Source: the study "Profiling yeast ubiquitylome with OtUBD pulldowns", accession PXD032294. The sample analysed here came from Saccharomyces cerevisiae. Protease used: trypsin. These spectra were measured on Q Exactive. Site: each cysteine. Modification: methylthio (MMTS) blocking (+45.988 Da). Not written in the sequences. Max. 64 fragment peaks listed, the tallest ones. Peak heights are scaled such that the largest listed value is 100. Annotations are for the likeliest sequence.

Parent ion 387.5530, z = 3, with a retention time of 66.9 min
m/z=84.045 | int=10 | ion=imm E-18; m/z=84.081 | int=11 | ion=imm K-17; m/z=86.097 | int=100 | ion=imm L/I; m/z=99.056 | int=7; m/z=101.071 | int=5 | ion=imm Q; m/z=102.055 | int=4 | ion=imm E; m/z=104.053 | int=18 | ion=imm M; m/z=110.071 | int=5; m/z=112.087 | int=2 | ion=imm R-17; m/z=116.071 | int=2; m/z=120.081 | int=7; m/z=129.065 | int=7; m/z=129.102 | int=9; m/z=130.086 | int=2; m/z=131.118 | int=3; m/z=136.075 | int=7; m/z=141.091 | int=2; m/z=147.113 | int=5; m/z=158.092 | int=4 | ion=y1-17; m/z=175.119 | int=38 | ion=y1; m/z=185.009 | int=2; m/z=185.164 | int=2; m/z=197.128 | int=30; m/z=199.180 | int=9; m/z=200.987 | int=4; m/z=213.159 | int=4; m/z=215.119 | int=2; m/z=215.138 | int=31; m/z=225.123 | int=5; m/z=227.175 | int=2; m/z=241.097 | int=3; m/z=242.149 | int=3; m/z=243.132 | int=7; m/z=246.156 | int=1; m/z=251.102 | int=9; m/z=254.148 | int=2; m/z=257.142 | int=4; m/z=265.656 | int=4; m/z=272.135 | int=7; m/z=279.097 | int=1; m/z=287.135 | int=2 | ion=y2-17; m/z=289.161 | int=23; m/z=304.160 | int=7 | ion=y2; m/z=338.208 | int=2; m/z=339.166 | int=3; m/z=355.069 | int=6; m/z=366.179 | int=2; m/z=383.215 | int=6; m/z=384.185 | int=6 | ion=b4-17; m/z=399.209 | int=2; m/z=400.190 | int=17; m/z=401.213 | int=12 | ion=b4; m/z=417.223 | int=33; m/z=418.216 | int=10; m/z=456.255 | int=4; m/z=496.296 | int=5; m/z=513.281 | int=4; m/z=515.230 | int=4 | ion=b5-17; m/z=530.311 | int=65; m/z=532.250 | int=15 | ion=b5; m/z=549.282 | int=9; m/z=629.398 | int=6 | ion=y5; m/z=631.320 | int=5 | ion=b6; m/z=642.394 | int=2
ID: KGSQMVLLER
Confidence in the match: almost certain
Alternatives: none
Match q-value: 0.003